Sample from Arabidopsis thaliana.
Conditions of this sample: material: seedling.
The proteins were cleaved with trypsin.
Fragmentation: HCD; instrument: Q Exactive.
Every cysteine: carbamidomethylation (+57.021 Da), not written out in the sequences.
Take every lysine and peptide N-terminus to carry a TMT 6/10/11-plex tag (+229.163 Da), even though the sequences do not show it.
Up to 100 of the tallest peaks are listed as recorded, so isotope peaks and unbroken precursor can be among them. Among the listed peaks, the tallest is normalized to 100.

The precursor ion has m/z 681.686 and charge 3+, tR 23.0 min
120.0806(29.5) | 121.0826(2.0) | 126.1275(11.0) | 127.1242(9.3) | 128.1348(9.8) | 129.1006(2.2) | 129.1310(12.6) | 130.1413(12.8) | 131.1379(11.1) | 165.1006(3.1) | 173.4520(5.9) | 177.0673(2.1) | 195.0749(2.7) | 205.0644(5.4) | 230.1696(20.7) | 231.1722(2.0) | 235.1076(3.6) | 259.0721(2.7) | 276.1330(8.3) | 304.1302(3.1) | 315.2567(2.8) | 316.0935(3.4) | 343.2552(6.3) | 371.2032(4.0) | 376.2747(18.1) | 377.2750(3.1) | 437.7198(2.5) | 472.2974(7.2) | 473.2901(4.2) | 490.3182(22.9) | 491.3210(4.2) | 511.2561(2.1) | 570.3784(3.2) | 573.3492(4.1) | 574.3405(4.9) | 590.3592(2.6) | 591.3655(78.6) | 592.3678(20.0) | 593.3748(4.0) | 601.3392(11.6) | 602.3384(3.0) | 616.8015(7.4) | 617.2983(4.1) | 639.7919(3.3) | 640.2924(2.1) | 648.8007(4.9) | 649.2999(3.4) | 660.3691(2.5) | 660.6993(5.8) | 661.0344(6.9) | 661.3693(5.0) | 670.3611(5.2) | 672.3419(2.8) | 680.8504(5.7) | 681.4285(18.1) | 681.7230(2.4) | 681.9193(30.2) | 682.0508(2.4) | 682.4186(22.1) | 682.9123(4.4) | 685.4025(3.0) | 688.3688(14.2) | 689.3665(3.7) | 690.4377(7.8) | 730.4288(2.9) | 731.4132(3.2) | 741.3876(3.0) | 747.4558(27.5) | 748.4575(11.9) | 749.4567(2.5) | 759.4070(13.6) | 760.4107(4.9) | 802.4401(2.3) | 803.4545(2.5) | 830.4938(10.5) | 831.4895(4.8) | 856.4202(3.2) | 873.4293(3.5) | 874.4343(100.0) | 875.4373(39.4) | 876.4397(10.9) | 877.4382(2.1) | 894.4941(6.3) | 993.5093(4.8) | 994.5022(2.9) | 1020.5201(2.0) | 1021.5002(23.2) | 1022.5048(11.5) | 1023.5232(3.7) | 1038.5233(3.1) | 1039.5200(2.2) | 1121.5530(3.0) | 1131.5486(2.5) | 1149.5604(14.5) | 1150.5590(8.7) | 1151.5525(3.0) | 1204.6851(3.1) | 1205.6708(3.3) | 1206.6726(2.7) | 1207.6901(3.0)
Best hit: IEESADFQM[+15.9949]GVTNK
Certainty: 99%
Elemental formula: C82[13C]8H145N19[15N]2O30S; Theoretical neutral mass: 2042.0396 Da; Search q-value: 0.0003; Precursor neutral mass: 2042.036 Da
Marked peaks: 120.0806 -> F immonium | 121.0826 -> F immonium 13C | 126.1275 -> tag reporter | 127.1242 -> tag reporter | 128.1348 -> tag reporter | 129.1310 -> tag reporter | 130.1413 -> tag reporter | 131.1379 -> tag reporter | 177.0673 -> internal M[+15.9949]G-CO | 205.0644 -> internal M[+15.9949]G | 230.1696 -> intact tag | 231.1722 -> intact tag 13C | 276.1330 -> internal FQ | 304.1302 -> internal M[+15.9949]GV | 315.2567 -> a1 | 343.2552 -> b1 | 376.2747 -> y1 | 377.2750 -> y1 13C | 472.2974 -> b2 | 473.2901 -> y2-NH3 | 490.3182 -> y2 | 491.3210 -> y2 13C | 573.3492 -> a3 | 574.3405 -> y3-NH3 | 591.3655 -> y3 | 592.3678 -> y3 13C | 593.3748 -> y3 13C2 | 601.3392 -> b3 | 602.3384 -> b3 13C | 670.3611 -> b4-H2O | 688.3688 -> b4 | 689.3665 -> b4 13C | 690.4377 -> y4 | 730.4288 -> y5-NH3 | 731.4132 -> a5 | 747.4558 -> y5 | 748.4575 -> y5 13C | 749.4567 -> y5 13C2 | 759.4070 -> b5 | 760.4107 -> b5 13C | 830.4938 -> y6-CH4SO | 856.4202 -> b6-H2O | 874.4343 -> b6 | 875.4373 -> b6 13C | 876.4397 -> b6 13C2 | 877.4382 -> b6 13C3 | 894.4941 -> y6 | 993.5093 -> a7 | 1021.5002 -> b7 | 1022.5048 -> b7 13C | 1131.5486 -> b8-H2O | 1149.5604 -> b8 | 1150.5590 -> b8 13C | 1151.5525 -> b8 13C2